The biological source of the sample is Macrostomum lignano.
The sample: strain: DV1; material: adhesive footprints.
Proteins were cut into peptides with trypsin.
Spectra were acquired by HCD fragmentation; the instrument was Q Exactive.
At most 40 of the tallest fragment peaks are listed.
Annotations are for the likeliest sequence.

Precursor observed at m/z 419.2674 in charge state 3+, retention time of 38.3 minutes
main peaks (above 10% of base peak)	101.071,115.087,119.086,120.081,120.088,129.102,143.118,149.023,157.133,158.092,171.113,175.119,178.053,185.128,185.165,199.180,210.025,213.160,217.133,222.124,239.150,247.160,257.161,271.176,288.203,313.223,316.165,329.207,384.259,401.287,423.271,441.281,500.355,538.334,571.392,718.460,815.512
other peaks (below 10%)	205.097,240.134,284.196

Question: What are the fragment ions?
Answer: y1 = 175.119; y2 = 288.203; y3 = 401.287; y4 = 500.355; y5 = 571.392; y6 = 718.460; y7 = 815.512; b2 = 185.128; b3 = 313.223; b4 = 441.281; b5 = 538.334; y1-NH3 = 158.092; y2-NH3 = 271.176; y3-NH3 = 384.259; b4-H2O = 423.271; a2 = 157.133; int(AV-CO) = 143.118; int(AV) = 171.113; int(VL-CO) = 185.165; int(VL) = 213.160; int(KQ) = 257.161; int(AVL) = 284.196; int(PFA) = 316.165; Q immonium = 101.071; F immonium = 120.081

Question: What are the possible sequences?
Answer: ALKQPFAVLLR, almost certain

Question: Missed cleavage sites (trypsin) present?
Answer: 1: after K3.

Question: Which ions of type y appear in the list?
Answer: y1, y2, y3, y4, y5, y6 and y7.

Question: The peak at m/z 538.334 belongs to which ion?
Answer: The m/z 538.334 peak is b5, meaning the first 5 residues (ALKQP), charge 1+.